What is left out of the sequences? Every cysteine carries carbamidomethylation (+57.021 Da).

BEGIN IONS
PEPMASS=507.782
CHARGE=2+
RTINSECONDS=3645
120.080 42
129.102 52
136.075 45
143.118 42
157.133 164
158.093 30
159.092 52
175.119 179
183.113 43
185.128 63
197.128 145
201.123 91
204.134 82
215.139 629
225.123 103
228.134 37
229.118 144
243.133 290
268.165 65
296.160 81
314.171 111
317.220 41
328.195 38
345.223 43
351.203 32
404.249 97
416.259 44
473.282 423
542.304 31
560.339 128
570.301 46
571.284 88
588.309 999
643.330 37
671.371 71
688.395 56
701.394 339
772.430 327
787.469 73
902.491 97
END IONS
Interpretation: ELALN(deam)GAGLR, very high, 99%
Chemical formula: C43H75N13O15 | Share of listed intensity explained: 77% | Bonds covered: 7 of 9 | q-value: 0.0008 | From protein: Chalcone isomerase domain-containing protein (Rmet_0522, Q1LR18) | Location: 54-63 | Precursor neutral mass: 1013.549 Da | Order not shown by the fragments: E1-L2, G8-L9
Ion assignments: 157.133 int. LA-CO, 158.093 y1-NH3, 175.119 y1, 185.128 int. LA, 201.123 int. LN(deam)-CO, 215.139 a2, 225.123 b2-H2O, 229.118 int. LN(deam), 243.133 b2, 296.160 b3-H2O, 314.171 b3, 328.195 y3-NH3, 345.223 y3, 351.203 y7^2, 416.259 y4, 473.282 y5, 571.284 y6-NH3, 588.309 y6, 701.394 y7, 772.430 y8

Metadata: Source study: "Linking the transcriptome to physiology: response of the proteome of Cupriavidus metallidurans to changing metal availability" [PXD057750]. The sample was taken from Cupriavidus metallidurans CH34. The sample: medium: Tris-buffered mineral salt medium with sodium gluconate. The protease here was trypsin. Fragmentation was carried out by HCD, with Orbitrap Exploris 480 as the instrument.